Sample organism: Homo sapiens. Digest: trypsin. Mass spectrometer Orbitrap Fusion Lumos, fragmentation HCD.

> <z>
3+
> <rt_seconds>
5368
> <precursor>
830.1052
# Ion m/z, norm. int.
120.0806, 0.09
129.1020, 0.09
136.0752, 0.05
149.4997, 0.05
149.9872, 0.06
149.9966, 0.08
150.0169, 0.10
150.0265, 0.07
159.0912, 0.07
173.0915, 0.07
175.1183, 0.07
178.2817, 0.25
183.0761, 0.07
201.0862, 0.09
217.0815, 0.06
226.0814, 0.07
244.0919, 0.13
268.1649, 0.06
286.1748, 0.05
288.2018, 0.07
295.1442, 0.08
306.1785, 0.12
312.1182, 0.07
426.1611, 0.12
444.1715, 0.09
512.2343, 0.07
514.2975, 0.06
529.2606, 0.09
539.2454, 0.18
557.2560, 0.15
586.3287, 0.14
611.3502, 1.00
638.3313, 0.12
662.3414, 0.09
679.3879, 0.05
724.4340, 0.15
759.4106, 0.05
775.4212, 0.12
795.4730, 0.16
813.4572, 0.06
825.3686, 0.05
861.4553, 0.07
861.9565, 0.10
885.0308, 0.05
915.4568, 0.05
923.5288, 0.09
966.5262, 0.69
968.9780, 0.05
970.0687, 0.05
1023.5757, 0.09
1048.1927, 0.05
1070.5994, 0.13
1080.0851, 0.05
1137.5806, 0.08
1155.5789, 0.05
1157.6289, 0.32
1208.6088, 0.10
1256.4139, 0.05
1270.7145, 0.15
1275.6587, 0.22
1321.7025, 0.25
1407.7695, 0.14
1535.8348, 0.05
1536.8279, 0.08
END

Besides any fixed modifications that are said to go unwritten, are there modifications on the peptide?
The answer is no.

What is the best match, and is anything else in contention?
  EAENLPLWQHISFQALPPELR (0.99)

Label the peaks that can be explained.
175.12  y1
288.20  y2
514.30  y4
611.35  y5
306.18  y5^2
724.43  y6
795.47  y7
923.53  y8
1070.60  y9
1157.63  y10
1270.71  y11
1407.77  y12
1535.83  y13
861.46  y14^2
966.53  y16^2
1080.09  y18^2
201.09  b2
444.17  b4
557.26  b5
759.41  y13-H2O^2
183.08  b2-H2O
312.12  b3-H2O
426.16  b4-H2O
539.25  b5-H2O
173.09  a2
529.26  a5
226.08  int EN-H2O
244.09  int EN
662.34  int PLWQH
775.42  int PLWQHI
120.08  F immonium
159.09  W immonium
861.96  y14^2 M+1
1536.83  y13 M+1